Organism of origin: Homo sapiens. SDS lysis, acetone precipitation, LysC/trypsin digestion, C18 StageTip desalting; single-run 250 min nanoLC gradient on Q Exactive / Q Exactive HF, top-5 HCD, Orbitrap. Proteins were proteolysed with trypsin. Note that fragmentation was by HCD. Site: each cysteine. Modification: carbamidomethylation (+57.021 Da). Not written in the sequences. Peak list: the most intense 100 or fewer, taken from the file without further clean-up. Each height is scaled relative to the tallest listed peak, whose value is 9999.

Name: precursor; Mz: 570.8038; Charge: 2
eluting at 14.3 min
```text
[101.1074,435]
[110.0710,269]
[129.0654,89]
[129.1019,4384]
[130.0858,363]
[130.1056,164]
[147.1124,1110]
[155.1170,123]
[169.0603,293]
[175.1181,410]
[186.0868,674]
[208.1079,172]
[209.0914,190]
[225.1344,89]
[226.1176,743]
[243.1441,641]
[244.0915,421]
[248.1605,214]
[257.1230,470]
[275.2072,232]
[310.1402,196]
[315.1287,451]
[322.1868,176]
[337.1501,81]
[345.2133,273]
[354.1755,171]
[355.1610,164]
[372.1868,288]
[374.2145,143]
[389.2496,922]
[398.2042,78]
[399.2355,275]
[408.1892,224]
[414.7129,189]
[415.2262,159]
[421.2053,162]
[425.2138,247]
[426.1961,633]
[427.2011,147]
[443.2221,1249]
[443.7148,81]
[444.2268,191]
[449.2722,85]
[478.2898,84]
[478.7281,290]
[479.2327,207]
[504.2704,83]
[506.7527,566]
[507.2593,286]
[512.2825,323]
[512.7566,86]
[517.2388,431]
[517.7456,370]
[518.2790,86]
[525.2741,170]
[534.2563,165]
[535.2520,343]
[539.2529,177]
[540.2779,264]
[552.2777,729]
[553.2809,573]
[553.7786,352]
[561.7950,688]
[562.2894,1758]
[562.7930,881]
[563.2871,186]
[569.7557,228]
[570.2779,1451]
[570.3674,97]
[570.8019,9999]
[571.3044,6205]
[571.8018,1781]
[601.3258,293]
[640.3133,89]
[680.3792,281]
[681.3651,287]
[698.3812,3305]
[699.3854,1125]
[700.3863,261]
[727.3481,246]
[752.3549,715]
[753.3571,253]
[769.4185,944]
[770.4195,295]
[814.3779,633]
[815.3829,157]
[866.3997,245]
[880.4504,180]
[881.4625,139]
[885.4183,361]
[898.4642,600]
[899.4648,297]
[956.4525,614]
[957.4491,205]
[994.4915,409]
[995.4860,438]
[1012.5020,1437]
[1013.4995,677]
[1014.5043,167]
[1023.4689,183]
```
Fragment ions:
147.1124,y1
275.2072,y2
389.2496,y3
601.3258,y5
698.3812,y6
769.4185,y7
898.4642,y8
1012.5020,y9
506.7527,y9(2+)
243.1441,b2
372.1868,b3
443.2221,b4
540.2779,b5
752.3549,b7
866.3997,b8
994.4915,b9
129.1019,y1-H2O
130.0858,y1-NH3
880.4504,y8-H2O
225.1344,b2-H2O
226.1176,b2-NH3
354.1755,b3-H2O
355.1610,b3-NH3
425.2138,b4-H2O
426.1961,b4-NH3
101.1074,a1
415.2262,a4
512.2825,a5
561.7950,precursor-H2O(2+)
562.2894,precursor-NH3(2+)
570.8019,precursor(2+)
244.0915,NE internal
310.1402,PPD internal
315.1287,NEA internal
552.2777,PPDNK internal
130.1056,y1-H2O iso1
427.2011,b4-NH3 iso1
444.2268,b4 iso1
507.2593,y9(2+) iso1
562.7930,precursor-NH3(2+) iso1
571.3044,precursor(2+) iso1
571.8018,precursor(2+) iso2
699.3854,y6 iso1
700.3863,y6 iso2
753.3571,b7 iso1
770.4195,y7 iso1
899.4648,y8 iso1
995.4860,b9 iso1
1013.4995,y9 iso1
1014.5043,y9 iso2
Ranked matches: {"KNEAPPDNKK": "99%"}
Elemental formula: C48H81N15O17
Mass error: -0.4 ppm
Explained intensity: 79%
Cleavages seen: 8 of 9
Species: Homo sapiens
Observed mass: 1139.593 Da
Order not fixed by the main ion series: P6-D7
Another precursor seems to contribute: GQAASSHEQAR, charge 2, m/z 571.27; its peaks: y1 175.1181, b2 186.0868, b3 257.1230, y3 374.2145, y5 640.3133, y6 727.3481, y7 814.3779, y8 885.4183, y9 956.4525